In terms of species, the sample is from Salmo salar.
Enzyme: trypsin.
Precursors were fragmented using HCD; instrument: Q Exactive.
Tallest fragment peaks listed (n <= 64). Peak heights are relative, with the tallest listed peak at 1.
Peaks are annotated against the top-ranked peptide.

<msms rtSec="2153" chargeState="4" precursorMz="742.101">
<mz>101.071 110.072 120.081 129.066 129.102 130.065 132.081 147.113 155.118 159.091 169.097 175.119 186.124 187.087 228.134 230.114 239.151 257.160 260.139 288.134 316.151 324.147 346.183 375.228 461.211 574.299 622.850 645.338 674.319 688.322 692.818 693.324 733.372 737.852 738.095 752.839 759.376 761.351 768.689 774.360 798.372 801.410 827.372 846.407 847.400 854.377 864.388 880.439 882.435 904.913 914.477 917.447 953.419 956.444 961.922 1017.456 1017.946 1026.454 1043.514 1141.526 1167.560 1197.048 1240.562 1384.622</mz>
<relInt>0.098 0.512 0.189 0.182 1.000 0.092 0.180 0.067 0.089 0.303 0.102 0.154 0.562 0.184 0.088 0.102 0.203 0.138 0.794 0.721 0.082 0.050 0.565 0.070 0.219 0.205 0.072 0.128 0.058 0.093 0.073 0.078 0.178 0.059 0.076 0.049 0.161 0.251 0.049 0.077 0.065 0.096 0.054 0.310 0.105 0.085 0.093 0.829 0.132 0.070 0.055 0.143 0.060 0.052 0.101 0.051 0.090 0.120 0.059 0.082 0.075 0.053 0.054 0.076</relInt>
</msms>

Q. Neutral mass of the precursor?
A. Take the m/z, subtract 1.00728, multiply what remains by 4, and you get 2964.375 Da.

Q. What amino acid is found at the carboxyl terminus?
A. Arginine, symbol R.

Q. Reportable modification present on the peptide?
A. No modification to report.

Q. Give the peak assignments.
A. y1 = 175.119 | y3 = 346.183 | y4 = 461.211 | y5 = 574.299 | y6 = 645.338 | y7 = 759.376 | y8 = 846.407 | y9 = 917.447 | y11 = 1141.526 | y13 = 1384.622 | y13++ = 692.818 | y14++ = 761.351 | y15++ = 854.377 | y16++ = 904.913 | y17++ = 961.922 | y18++ = 1026.454 | y21++ = 1197.048 | y21+++ = 798.372 | y22++ = 1240.562 | y22+++ = 827.372 | b2 = 186.124 | b3 = 257.160 | b7 = 688.322 | b8 = 801.410 | b9 = 914.477 | b17++ = 956.444 | b21+++ = 774.360 | y14-NH3++ = 752.839 | y17-NH3++ = 953.419 | y18-H2O++ = 1017.456 | y18-NH3++ = 1017.946 | b2-NH3 = 169.097 | b3-H2O = 239.151 | b3-H2O++ = 120.081 | prec-NH3++++ = 737.852 | internal TQ = 230.114 | internal TW-CO = 260.139 | internal TW = 288.134 | internal SDL = 316.151 | internal WH = 324.147 | imm(Q) = 101.071 | imm(H) = 110.072 | imm(W) = 159.091 | y13++ isotope = 693.324

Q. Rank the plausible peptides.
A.
  GKATQSDLIENTWHGWSHASNAIDGNR | 99%

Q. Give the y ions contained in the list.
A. y1, y3, y4, y5, y6, y7, y8, y9, y11, y13, y14, y15, y16, y17, y18, y21 and y22.

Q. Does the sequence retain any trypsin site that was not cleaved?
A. 1 (after K2).

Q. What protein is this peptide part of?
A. Uncharacterized protein isoform X1 (LOC106581121, A0A1S3NSH8), residues 36 to 62.